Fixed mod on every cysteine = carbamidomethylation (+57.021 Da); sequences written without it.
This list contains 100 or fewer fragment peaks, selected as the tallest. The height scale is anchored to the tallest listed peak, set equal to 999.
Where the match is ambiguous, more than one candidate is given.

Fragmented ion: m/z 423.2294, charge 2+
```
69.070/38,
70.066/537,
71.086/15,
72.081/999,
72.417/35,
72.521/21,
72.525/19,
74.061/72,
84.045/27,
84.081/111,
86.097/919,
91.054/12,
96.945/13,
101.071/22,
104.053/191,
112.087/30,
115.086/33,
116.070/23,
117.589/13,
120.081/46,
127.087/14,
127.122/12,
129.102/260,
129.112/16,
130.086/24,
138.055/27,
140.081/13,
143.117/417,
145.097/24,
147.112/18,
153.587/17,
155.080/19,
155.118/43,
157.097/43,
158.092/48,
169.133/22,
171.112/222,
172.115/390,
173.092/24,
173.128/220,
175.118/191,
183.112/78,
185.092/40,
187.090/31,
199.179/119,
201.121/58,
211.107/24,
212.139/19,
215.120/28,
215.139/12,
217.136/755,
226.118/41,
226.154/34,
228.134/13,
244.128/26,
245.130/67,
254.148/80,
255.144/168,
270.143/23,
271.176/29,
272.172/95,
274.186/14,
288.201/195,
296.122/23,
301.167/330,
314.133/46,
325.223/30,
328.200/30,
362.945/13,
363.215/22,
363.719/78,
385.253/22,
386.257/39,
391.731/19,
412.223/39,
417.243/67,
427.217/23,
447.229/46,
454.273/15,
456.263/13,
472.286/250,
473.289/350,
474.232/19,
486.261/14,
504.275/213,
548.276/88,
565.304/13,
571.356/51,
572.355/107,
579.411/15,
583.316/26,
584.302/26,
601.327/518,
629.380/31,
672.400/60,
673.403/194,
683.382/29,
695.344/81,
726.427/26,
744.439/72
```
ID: MIPSELR, 0.98
Calculated monoisotopic mass: 844.4477 Da; Precursor error: -4.0 ppm; Explained intensity: 43%; Cleavages seen: 5 of 6; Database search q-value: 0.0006; Source protein: Glycine cleavage system H protein (gcvH, A0A0K2GBJ0); Location: 1-7; Taxon: Nitrospira moscoviensis
Annotated peaks: 70.066: immonium P, 84.045: immonium E-H2O, 86.097: immonium L/I, 104.053: immonium M, 112.087: immonium R-NH3, 129.112: immonium R, 157.097: internal PS-CO, 158.092: y1-NH3, 175.118: y1, 185.092: internal PS, 217.136: a2, 244.128: y4-NH3²⁺, 245.130: b2, 271.176: y2-NH3, 288.201: y2, 296.122: internal PSE-H2O, 301.167: y5²⁺, 314.133: internal PSE, 417.243: y3, 427.217: internal IPSE, 486.261: y4-H2O, 504.275: y4, 583.316: y5-H2O, 584.302: y5-NH3, 601.327: y5

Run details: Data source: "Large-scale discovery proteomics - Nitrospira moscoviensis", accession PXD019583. The sample analysed here came from Nitrospira moscoviensis. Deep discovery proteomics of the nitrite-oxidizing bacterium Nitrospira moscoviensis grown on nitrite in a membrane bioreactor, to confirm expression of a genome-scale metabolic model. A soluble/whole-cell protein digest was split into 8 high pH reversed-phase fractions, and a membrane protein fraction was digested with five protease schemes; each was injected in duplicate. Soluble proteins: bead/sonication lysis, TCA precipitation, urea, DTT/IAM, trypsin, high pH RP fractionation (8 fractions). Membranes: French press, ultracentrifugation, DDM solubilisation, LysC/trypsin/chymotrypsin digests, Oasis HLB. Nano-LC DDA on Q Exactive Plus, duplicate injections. Conditions of this sample: run type: fraction series; strain: M-1; genome: NZ_CP011801.1; material: cells; medium: NOB mineral salts medium with nitrite; setting: membrane bioreactor, steady state; extract: soluble protein fraction, high pH reversed-phase fractionated; fraction: high pH fraction 5. Digestion of the proteins employed trypsin.